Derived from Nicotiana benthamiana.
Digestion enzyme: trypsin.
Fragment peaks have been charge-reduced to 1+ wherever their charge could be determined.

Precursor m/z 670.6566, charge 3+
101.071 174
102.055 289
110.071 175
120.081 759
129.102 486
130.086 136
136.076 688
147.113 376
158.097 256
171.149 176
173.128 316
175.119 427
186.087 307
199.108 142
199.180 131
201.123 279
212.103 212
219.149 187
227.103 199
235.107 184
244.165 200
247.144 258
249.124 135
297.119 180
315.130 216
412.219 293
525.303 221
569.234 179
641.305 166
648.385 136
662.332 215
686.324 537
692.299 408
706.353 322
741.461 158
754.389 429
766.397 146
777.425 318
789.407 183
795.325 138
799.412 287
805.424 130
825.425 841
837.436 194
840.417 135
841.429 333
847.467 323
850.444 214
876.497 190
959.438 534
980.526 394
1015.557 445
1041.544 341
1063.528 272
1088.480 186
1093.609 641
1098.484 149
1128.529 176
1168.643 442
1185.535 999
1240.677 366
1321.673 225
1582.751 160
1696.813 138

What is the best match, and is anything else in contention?
  VAHFGELAPEC(+57.02)INAYYR [99%]

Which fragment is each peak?
102.055: imm E, 110.071: imm H, 120.081: imm F, 136.076: imm Y, 175.119: y1, 641.305: b6, 686.324: y5, 754.389: b7, 799.412: y6, 825.425: b8, 959.438: y7, 1088.480: y8, 1185.535: y9

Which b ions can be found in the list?
b6, b7 and b8.

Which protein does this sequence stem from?
Protein HGV2 (LOC107824241, A0A1S4CZQ9, Nicotiana tabacum), residues 92 to 108.

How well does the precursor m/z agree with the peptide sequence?
The calculated m/z equals 670.6561; accordingly, the error equals +0.7 ppm.

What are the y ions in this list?
y1, y5, y6, y7, y8 and y9.